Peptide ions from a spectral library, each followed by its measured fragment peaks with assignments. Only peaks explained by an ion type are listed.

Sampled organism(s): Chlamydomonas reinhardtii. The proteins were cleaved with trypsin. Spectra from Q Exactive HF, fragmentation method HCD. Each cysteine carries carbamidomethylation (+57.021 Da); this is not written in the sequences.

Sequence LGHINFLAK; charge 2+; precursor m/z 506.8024
• 120.081 | 100 (immonium F)
• 110.072 | 82 (immonium H)
• 129.102 | 60 (y1-H2O)
• 147.113 | 53 (y1)
• 308.172 | 41 (b3)
• 130.086 | 38 (y1-NH3)
• 421.748 | 36 (y7++)
• 218.150 | 34 (y2)
• 705.432 | 26 (y6)
• 682.367 | 22 (b6)
• 450.259 | 22 (y8++)
• 592.344 | 18 (y5)
• 375.204 | 17 (int(INF))
• 200.139 | 13 (y2-H2O)
• 512.260 | 9 (int(HINF))
• 171.113 | 9 (b2)
• 654.372 | 8 (a6)
• 331.233 | 7 (y3)
• 478.303 | 6 (y4)
• 421.255 | 6 (b4)
• 665.340 | 6 (b6-NH3)
• 143.118 | 5 (a2)
Confidence: very high

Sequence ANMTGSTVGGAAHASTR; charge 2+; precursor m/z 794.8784
• 827.411 | 100 (y9)
• 186.087 | 73 (b2)
• 926.479 | 37 (y10)
• 1171.578 | 32 (y13)
• 1027.530 | 25 (y11)
• 770.385 | 24 (y8)
• 1272.633 | 17 (y14)
• 434.236 | 16 (y4)
• 175.119 | 15 (y1)
• 1114.563 | 15 (y12)
• 317.127 | 15 (b3)
• 363.198 | 13 (y3)
• 642.331 | 12 (y6)
• 571.296 | 11 (y5)
• 289.130 | 10 (a3)
• 158.092 | 10 (a2)
• 169.061 | 9 (b2-NH3)
• 586.297 | 8 (y13++)
• 636.817 | 8 (y14++)
• 104.053 | 7 (immonium M)
• 713.365 | 6 (y7)
• 418.174 | 6 (b4)
• 110.072 | 5 (immonium H)
• 276.167 | 5 (y2)
• 300.101 | 5 (b3-NH3)
• 458.172 | 4 (b5-NH3)
• 400.168 | 4 (b4-H2O)
• 475.195 | 4 (b5)
• 401.149 | 4 (b4-NH3)
Confidence: very high

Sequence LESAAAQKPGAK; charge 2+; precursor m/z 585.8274
• 215.139 | 100 (a2)
• 372.224 | 70 (y4)
• 243.134 | 69 (b2)
• 928.521 | 43 (y10)
• 770.450 | 40 (y8)
• 699.416 | 38 (y7)
• 464.765 | 24 (y10++)
• 230.114 | 24 (int(SAA))
• 500.319 | 22 (y5)
• 129.102 | 19 (y1-H2O)
• 385.729 | 17 (y8++)
• 330.166 | 17 (b3)
• 312.156 | 16 (b3-H2O)
• 147.113 | 15 (y1)
• 159.077 | 14 (int(SA))
• 131.082 | 13 (int(SA-CO))
• 841.490 | 13 (y9)
• 628.379 | 12 (y6)
• 301.151 | 12 (int(SAAA))
• 200.103 | 10 (int(AQ))
• 257.161 | 10 (y3-H2O)
• 271.140 | 9 (int(AAQ))
• 529.284 | 9 (y11++)
• 143.081 | 9 (int(AA))
• 226.119 | 9 (int(PGA))
• 611.350 | 8 (y6-NH3)
• 102.056 | 8 (immonium E)
• 520.279 | 8 (y11-H2O++)
• 421.250 | 8 (y9++)
• 130.087 | 8 (y1-NH3)
• 354.213 | 7 (y4-H2O)
• 101.072 | 7 (immonium Q)
• 383.193 | 7 (b4-H2O)
• 270.108 | 6 (int(ESA-H2O))
• 350.210 | 5 (y7++)
• 359.155 | 5 (int(ESAA))
• 155.082 | 5 (int(PG))
• 275.171 | 5 (y3)
• 199.071 | 5 (int(ES-H2O))
• 212.102 | 5 (int(SAA-H2O))
• 218.150 | 4 (y2)
• 115.087 | 4 (int(AA-CO))
• 472.243 | 4 (b5)
• 401.202 | 4 (b4)
• 189.087 | 3 (int(ES-CO))
• 217.082 | 3 (int(ES))
• 355.201 | 3 (y4-NH3)
• 399.235 | 3 (int(AAQK))
• 288.119 | 3 (int(ESA))
Confidence: very high

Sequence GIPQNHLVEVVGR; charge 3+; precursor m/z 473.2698
• 143.118 | 100 (a2)
• 559.320 | 37 (y5)
• 658.388 | 33 (y6)
• 477.221 | 24 (int(PQNH))
• 624.346 | 21 (y11++)
• 430.277 | 19 (y4)
• 771.473 | 18 (y7)
• 110.072 | 17 (immonium H)
• 171.113 | 15 (b2)
• 226.118 | 14 (int(PQ))
• 331.210 | 13 (y3)
• 175.119 | 13 (y1)
• 1022.576 | 10 (y9)
• 232.140 | 10 (y2)
• 567.310 | 10 (y10-NH3++)
• 590.303 | 9 (int(PQNHL))
• 185.165 | 9 (int(LV-CO))
• 908.533 | 8 (y8)
• 511.791 | 6 (y9++)
• 566.816 | 6 (y10-H2O++)
• 201.124 | 5 (int(VE-CO))
• 416.566 | 5 (y11+++)
• 252.109 | 5 (int(NH))
• 213.160 | 4 (int(LV))
• 215.114 | 4 (y2-NH3)
• 454.769 | 4 (y8++)
• 229.118 | 4 (int(VE))
• 251.150 | 3 (int(HL))
• 541.308 | 3 (y5-H2O)
• 198.124 | 3 (int(PQ-CO))
• 689.370 | 3 (int(PQNHLV))
• 314.182 | 3 (y3-NH3)
• 158.093 | 3 (y1-NH3)
• 102.056 | 3 (immonium E)
• 243.108 | 2 (int(QN))
• 101.072 | 2 (immonium Q)
• 224.114 | 2 (int(NH-CO))
• 328.188 | 2 (int(VEV))
• 615.840 | 2 (y11-NH3++)
• 365.192 | 2 (int(NHL))
• 112.087 | 2 (immonium R-NH3)
• 575.815 | 2 (y10++)
Confidence: very high

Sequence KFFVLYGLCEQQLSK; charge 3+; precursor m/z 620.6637
• 136.076 | 100 (immonium Y)
• 120.081 | 51 (immonium F)
• 892.419 | 36 (y7)
• 129.102 | 35 (y1-H2O)
• 234.145 | 35 (y2)
• 133.043 | 27 (immonium C(cam))
• 635.391 | 25 (b5)
• 855.476 | 23 (b7)
• 147.113 | 22 (y1)
• 732.389 | 20 (y6)
• 130.087 | 13 (y1-NH3)
• 522.309 | 13 (b4)
• 603.347 | 13 (y5)
• 347.231 | 13 (y3)
• 101.071 | 12 (immonium Q)
• 586.319 | 12 (y5-NH3)
• 475.288 | 9 (y4)
• 1062.527 | 9 (y9)
• 418.137 | 9 (int(CEQ))
• 102.055 | 8 (immonium E)
• 394.212 | 7 (int(FFV))
• 458.260 | 7 (y4-NH3)
• 585.338 | 7 (y5-H2O)
• 968.555 | 7 (b8)
• 446.712 | 6 (y7++)
• 546.195 | 6 (int(CEQQ))
• 216.134 | 5 (y2-H2O)
• 607.394 | 5 (a5)
• 360.230 | 5 (int(FVL))
• 715.371 | 4 (y6-NH3)
• 494.309 | 4 (a4)
• 437.708 | 4 (y7-H2O++)
Confidence: very high

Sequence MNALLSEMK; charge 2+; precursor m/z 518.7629
• 104.053 | 100 (immonium M)
• 246.091 | 53 (b2)
• 607.312 | 42 (y5)
• 278.153 | 40 (y2)
• 494.228 | 34 (y4)
• 317.128 | 32 (b3)
• 791.432 | 30 (y7)
• 720.395 | 22 (y6)
• 147.113 | 21 (y1)
• 229.064 | 19 (b2-NH3)
• 905.474 | 18 (y8)
• 299.171 | 16 (int(NAL))
• 129.102 | 14 (y1-H2O)
• 330.167 | 11 (int(LSE))
• 312.155 | 10 (int(LSE-H2O))
• 389.185 | 9 (y3-H2O)
• 130.086 | 8 (y1-NH3)
• 300.101 | 8 (b3-NH3)
• 407.195 | 8 (y3)
• 218.096 | 4 (a2)
• 412.254 | 4 (int(NALL))
• 260.143 | 4 (y2-H2O)
• 589.305 | 4 (y5-H2O)
• 348.120 | 4 (int(SEM))
• 888.452 | 4 (y8-NH3)
• 298.212 | 4 (int(ALL))
• 314.208 | 3 (int(LLS))
• 413.185 | 2 (b4-NH3)
• 461.204 | 2 (int(LSEM))
Confidence: very high